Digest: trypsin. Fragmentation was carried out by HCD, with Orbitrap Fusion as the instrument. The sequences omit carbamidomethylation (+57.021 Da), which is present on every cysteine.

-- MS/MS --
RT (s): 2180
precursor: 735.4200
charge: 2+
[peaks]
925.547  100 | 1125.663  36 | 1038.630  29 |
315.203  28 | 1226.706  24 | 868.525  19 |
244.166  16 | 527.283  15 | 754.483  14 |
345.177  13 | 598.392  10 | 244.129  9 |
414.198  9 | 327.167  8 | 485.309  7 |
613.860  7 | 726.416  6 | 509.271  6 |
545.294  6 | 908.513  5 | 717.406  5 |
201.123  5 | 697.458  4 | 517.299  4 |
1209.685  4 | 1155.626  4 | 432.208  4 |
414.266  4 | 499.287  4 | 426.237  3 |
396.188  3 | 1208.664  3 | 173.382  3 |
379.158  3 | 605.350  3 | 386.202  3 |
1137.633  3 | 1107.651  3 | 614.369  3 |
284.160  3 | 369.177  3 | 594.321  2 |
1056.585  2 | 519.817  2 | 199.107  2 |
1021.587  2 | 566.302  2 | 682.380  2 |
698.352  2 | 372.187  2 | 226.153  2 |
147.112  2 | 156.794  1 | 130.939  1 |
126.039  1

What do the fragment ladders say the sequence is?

Precursor (2+) at m/z 735.4200: neutral mass 1468.825 Da.

From the C-terminus, the y series, with water plus one proton (19.018) as its origin:
y1 147.112: +128.094 = K
y2 244.166: +97.054 = P
y3 315.203: +71.037 = A
y5 485.309: +170.106 = a gap, perhaps A + V, or G + L/I
y6 598.392: +113.083 = L/I
y7 697.458: +99.066 = V
y8 754.483: +57.025 = G
y9 868.525: +114.042 = N
y10 925.547: +57.022 = G
y11 1038.630: +113.083 = L/I
y12 1125.663: +87.033 = S
y13 1226.706: +101.043 = T
Step from the final y ion to the whole peptide (MH+): 243.13 = a gap, perhaps D + K, or R + S

b ions, from the N-terminus, starting at a proton (1.007):
b? 244.129: +243.122 = a gap, perhaps D + K, or R + S
b? 345.177: +101.048 = T
b? 432.208: +87.031 = S
b? 545.294: +113.086 = L/I
b? 1155.626: +610.332 = residues not identified by this step
Delta mass, final b ion to full peptide (MH+ minus water): 296.20 = residues not identified by this step

These singly charged ions give only part of the sequence: <243.122>TSLGNGVL<170.106>APK. L stands for leucine or isoleucine, which have the same mass.

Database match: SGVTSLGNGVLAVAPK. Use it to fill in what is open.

The gap of 243.122 is SGV, calculated 243.122.
The gap of 170.106 is AV, calculated 170.106.
Total: 1468.825 Da calculated, 1468.825 Da from the precursor.

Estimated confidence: high
Ion assignments: 147.11 y1+ | 201.12 internal VT | 226.15 y2-H2O+ | 244.13 b3+ | 244.17 y2+ | 315.20 y3+ | 327.17 b4-H2O+ | 345.18 b4+ | 372.19 internal SLGN | 414.20 b5-H2O+ | 432.21 b5+ | 485.31 y5+ | 517.30 a6+ | 519.82 y11++ | 527.28 b6-H2O+ | 545.29 b6+ | 598.39 y6+ | 605.35 y13-NH3++ | 613.86 y13++ | 697.46 y7+ | 698.35 b8-H2O+ | 726.42 precursor-H2O++ | 754.48 y8+ | 868.53 y9+ | 908.51 y10-NH3+ | 925.55 y10+ | 1038.63 y11+ | 1107.65 y12-H2O+ | 1125.66 y12+ | 1137.63 b13-H2O+ | 1155.63 b13+ | 1208.66 b14-H2O+ | 1209.69 y13-NH3+ | 1226.71 y13+